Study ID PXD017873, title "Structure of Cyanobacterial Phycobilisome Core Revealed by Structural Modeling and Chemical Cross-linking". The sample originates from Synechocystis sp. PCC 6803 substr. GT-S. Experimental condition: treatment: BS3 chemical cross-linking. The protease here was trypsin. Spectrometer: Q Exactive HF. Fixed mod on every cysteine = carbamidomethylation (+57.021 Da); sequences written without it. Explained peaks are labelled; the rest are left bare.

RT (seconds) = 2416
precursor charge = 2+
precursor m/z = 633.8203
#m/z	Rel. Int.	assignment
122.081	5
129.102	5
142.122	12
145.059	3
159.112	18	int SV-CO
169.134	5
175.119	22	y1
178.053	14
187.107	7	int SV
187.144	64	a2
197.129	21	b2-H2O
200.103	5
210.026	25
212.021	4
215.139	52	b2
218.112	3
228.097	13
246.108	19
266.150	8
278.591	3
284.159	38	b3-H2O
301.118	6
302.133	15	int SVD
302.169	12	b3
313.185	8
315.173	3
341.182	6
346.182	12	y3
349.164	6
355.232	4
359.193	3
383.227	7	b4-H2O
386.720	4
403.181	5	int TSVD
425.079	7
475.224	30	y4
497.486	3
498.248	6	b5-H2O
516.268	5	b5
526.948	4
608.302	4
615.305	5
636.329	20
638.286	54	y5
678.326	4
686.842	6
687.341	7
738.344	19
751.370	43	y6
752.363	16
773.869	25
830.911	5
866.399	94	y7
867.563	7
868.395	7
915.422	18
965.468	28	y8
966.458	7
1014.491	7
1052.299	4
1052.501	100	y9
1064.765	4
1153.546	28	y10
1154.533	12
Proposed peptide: ITSVDLYENGR (99%)
Modifications: none | Chemical formula: C54H87N15O20 | Bonds covered: 9 of 10 | Source protein: ATP-dependent zinc metalloprotease FtsH 2 (ftsH2, Q55700) | Organism: Synechocystis sp. | Measured neutral mass: 1265.626 Da